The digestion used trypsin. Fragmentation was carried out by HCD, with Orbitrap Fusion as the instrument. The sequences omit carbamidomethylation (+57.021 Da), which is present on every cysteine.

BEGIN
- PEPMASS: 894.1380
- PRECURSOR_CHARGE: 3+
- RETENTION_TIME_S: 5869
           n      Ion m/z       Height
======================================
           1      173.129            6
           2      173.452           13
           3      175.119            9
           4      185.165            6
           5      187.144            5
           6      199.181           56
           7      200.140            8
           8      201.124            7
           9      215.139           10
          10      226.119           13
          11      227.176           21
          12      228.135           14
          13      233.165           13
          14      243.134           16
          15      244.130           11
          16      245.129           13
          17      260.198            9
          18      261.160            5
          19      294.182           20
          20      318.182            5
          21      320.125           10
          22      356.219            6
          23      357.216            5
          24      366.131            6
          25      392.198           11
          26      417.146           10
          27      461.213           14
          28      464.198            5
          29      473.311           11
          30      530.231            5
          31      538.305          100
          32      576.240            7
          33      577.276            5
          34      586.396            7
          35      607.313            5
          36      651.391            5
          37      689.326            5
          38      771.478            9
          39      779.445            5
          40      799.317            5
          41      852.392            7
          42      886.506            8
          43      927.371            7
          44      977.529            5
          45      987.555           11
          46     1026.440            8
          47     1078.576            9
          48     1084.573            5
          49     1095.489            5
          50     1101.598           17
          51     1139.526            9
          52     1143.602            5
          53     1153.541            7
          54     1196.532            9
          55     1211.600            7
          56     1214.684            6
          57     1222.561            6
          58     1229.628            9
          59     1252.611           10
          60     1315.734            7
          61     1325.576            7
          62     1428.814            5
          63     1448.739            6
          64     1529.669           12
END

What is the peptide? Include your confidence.
IIEEAMNSHQVLTLNTDNALNVIK
How sure: confident, 99%

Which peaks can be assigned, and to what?
* 260.198 = y2 +IK
* 473.311 = y4 +NV
* 586.396 = y5 +L
* 771.478 = y7 +NA
* 886.506 = y8 +D
* 987.555 = y9 +T
* 1101.598 = y10 +N
* 1214.684 = y11 +L
* 1315.734 = y12 +T
* 1428.814 = y13 +L
* 227.176 = b2 +II
* 356.219 = b3 +E
* 1153.541 = b10
* 577.276 = b10^2
* 1252.611 = b11 +V
* 1084.573 = y10-NH3
* 1448.739 = b13-H2O
* 199.181 = a2

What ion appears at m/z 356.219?
That peak, m/z 356.219, is b3: the first 3 residues (IIE), charge 1+.